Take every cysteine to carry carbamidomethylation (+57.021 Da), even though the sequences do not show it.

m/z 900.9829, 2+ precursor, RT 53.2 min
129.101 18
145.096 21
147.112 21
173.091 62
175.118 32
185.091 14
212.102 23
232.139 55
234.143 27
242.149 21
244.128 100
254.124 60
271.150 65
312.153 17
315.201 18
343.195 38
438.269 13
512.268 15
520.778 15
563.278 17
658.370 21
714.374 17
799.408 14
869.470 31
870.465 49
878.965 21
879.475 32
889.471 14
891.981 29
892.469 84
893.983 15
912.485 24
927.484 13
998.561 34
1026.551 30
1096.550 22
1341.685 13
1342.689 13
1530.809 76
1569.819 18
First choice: NRPSSGSLIQVVTTEGR
Posterior probability: 0.90
Competing matches: n/a
Modified residues: none; Formula: C74H129N25O27; Intensity explained: 45%; Cleavages seen: 7 of 16; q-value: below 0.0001; Species: Homo sapiens; Stretches of unproven order: N1-R2, P3-L8, T13-E15
Ions assigned: y1 (175.118); y2 (232.139); y5 (563.278); y8 (889.471); y15 (1530.809); b2 (271.150); b8 (799.408); b9 (912.485); b10++ (520.778); b15 (1569.819); b2-NH3 (254.124); b10-NH3++ (512.268); prec-H2O++ (891.981); prec-NH3++ (892.469); internal-PS (185.091); internal-IQ (242.149)

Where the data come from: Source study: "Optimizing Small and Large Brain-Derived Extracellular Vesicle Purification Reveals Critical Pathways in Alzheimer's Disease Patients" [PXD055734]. organism=Homo sapiens. Sample conditions: material: brain-derived extracellular vesicles (prefrontal cortex, post-mortem); clinical group: Alzheimer's disease; extract: enriched-large extracellular vesicles; brain dissociation enzyme: collagenase. Digestion: trypsin. Instrument used: Q Exactive. Fragmentation used: HCD.